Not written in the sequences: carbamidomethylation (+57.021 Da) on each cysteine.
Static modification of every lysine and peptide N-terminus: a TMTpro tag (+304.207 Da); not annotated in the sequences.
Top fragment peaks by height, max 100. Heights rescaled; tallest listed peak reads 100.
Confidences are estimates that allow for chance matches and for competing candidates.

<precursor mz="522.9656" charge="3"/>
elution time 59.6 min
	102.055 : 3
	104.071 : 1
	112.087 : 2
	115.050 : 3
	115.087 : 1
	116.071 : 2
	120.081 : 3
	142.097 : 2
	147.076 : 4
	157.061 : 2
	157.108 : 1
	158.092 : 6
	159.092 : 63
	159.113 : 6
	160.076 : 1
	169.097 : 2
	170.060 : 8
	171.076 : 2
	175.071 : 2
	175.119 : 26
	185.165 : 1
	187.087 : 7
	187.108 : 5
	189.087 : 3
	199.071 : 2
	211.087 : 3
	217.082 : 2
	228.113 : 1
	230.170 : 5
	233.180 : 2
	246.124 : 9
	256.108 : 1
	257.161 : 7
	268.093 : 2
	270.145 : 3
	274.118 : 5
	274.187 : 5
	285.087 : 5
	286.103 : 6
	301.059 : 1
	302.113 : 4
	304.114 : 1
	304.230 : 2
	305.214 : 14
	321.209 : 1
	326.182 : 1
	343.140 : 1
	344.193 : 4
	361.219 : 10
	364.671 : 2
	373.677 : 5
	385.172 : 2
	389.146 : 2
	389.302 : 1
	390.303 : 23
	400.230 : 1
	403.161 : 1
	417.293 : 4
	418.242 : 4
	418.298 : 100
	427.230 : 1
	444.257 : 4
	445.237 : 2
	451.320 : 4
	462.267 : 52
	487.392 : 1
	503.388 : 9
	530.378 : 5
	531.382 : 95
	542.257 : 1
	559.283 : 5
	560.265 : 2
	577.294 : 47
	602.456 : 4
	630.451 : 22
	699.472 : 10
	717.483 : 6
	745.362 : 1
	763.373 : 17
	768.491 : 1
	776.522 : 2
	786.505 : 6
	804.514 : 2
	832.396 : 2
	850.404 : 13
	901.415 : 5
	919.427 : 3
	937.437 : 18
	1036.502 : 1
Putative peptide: LLVSSWDTSVR, high
PTMs: only the fixed ones
Matched intensity: 87%
Bond coverage: 10 of 10
From protein: Mitotic checkpoint protein BUB3 (BUB3, O43684)
Order not fixed by the main ion series: none
Assigned peaks: [(112.087, "R-NH3 immonium"), (147.076, "internal-SS-CO"), (157.061, "internal-SS-H2O"), (157.108, "y1-H2O"), (158.092, "y1-NH3"), (159.092, "W immonium"), (159.113, "internal-VS-CO"), (169.097, "internal-VS-H2O"), (171.076, "internal-TS-H2O"), (175.071, "internal-SS"), (175.119, "y1"), (187.108, "internal-VS"), (189.087, "internal-TS"), (199.071, "internal-DT-H2O"), (217.082, "internal-DT"), (246.124, "internal-SW-CO"), (256.108, "internal-SW-H2O"), (257.161, "y2-NH3"), (274.118, "internal-SW"), (274.187, "y2"), (286.103, "internal-DTS-H2O"), (302.113, "internal-WD"), (304.114, "internal-DTS"), (305.214, "tag ion"), (344.193, "y3-NH3"), (361.219, "y3"), (373.677, "y6-NH3++"), (389.146, "internal-SWD"), (390.303, "a1"), (403.161, "internal-WDT"), (418.298, "b1"), (444.257, "y4-H2O"), (445.237, "y4-NH3"), (462.267, "y4"), (503.388, "a2"), (531.382, "b2"), (559.283, "y5-H2O"), (560.265, "y5-NH3"), (577.294, "y5"), (602.456, "a3"), (630.451, "b3"), (699.472, "b4-H2O"), (717.483, "b4"), (745.362, "y6-H2O"), (763.373, "y6"), (776.522, "a5"), (786.505, "b5-H2O"), (804.514, "b5"), (832.396, "y7-H2O"), (850.404, "y7"), (919.427, "y8-H2O"), (937.437, "y8"), (1036.502, "y9")]

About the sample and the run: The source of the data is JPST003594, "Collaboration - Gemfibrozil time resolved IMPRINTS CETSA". Sample origin: Homo sapiens. Sample details: strain: PC3; fraction: 17. Digestion of the proteins employed trypsin. Note that the data were acquired on Q Exactive with HCD fragmentation.